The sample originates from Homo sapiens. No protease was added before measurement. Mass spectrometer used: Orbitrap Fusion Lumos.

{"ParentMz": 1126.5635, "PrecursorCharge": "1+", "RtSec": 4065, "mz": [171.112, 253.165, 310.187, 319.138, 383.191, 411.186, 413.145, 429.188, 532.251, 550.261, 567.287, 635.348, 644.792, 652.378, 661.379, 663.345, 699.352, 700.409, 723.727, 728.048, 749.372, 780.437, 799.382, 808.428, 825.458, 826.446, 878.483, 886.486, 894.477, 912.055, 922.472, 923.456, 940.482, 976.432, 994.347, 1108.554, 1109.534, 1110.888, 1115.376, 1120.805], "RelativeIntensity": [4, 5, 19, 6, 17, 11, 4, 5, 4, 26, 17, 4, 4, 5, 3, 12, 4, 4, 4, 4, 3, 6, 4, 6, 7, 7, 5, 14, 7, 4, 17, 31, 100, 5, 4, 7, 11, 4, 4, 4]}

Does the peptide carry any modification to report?
Yes, the peptide bears cyclisation to pyroglutamate on the N-terminus.

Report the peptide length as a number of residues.
The peptide is 9 residues long.

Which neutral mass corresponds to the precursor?
Neutral mass = 1 × (m/z − 1.00728) = 1125.556 Da.

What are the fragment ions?
319.138 is y2+ | 383.191 is a4+ | 411.186 is b4+ | 429.188 is y3-H2O+ | 550.261 is b5-NH3+ | 567.287 is b5+ | 663.345 is b6-NH3+ | 699.352 is y5-NH3+ | 780.437 is a7+ | 808.428 is b7+ | 886.486 is y7+ | 894.477 is a8+ | 922.472 is b8+ | 1108.554 is parent-H2O+ | 1109.534 is parent-NH3+

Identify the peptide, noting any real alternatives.
(pyro)-QEGLRIQNW, 99%

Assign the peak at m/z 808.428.
It is b7+ at m/z 808.428: the first 7 residues (QEGLRIQ), charge 1+.

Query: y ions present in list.
y2 and y7.

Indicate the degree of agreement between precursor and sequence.
The error is -0.4 ppm relative to the theoretical m/z of 1126.5640.

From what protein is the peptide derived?
Cyclic GMP-AMP synthase (CGAS, Q8N884), residues 335 to 343.